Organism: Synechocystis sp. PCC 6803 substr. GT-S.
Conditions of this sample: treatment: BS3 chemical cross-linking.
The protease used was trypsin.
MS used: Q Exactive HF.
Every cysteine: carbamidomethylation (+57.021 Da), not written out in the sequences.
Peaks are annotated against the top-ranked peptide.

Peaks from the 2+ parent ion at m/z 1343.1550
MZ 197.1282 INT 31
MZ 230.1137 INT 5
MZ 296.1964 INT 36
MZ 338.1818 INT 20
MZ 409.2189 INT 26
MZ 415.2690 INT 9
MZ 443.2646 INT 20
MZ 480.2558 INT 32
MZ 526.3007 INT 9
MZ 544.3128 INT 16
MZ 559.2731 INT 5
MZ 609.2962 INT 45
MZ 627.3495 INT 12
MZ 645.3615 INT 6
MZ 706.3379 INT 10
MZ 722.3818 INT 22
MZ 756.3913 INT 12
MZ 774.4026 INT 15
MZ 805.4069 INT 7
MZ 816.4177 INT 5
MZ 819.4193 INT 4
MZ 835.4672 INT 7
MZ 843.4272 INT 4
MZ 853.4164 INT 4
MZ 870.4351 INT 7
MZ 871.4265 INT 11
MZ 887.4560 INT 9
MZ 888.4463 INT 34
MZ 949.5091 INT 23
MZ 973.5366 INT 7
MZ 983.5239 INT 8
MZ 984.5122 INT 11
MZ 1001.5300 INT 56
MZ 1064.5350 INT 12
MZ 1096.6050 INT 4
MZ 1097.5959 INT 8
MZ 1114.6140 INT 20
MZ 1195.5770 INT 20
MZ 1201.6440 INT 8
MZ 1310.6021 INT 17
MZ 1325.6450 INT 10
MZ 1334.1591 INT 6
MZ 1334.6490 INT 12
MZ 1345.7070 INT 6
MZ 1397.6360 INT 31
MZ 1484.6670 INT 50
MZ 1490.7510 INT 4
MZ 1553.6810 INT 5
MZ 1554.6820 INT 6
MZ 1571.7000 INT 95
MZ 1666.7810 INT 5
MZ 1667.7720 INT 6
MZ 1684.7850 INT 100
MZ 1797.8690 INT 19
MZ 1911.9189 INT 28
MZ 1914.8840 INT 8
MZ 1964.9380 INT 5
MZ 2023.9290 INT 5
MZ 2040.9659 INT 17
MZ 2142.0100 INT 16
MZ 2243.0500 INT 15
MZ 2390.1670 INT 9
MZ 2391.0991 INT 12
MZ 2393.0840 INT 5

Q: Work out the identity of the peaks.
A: {"338.18": "y2 +YR", "409.22": "y3 +A", "480.26": "y4 +A", "609.30": "y5 +E", "722.38": "y6 +I", "835.47": "y7 +L", "949.51": "y8 +N", "1064.54": "y9 +D", "1195.58": "y10 +M", "1310.60": "y11 +D", "1397.64": "y12 +S", "1484.67": "y13 +S", "1571.70": "y14 +S", "1684.79": "y15 +L", "1797.87": "y16 +I", "1911.92": "y17 +N", "2040.97": "y18 +E", "2142.01": "y19 +T", "2243.05": "y20 +T", "197.13": "b2 +PV", "296.20": "b3 +V", "443.26": "b4 +F", "544.31": "b5 +T", "645.36": "b6 +T", "774.40": "b7 +E", "888.45": "b8 +N", "1001.53": "b9 +I", "1114.61": "b10 +L", "1201.64": "b11 +S", "1553.68": "y14-18", "1554.68": "y14-17", "1666.78": "y15-18", "1667.77": "y15-17", "2023.93": "y18-17", "526.30": "b5-18", "627.35": "b6-18", "756.39": "b7-18", "870.44": "b8-18", "871.43": "b8-17", "983.52": "b9-18", "984.51": "b9-17", "1096.61": "b10-18", "1097.60": "b10-17", "415.27": "a4", "973.54": "a9", "1334.16": "p-18^2+", "1334.65": "p-17^2+"}

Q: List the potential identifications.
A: PVVFTTENILSSSDMDNLIEAAYR (confidence 99%)

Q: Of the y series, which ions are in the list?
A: y2, y3, y4, y5, y6, y7, y8, y9, y10, y11, y12, y13, y14, y15, y16, y17, y18, y19 and y20.

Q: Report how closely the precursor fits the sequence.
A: The theoretical value, m/z 1343.1575, yields a relative error of -1.8 ppm.

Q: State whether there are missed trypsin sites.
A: None were missed.

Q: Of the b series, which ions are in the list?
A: b2, b3, b4, b5, b6, b7, b8, b9, b10 and b11.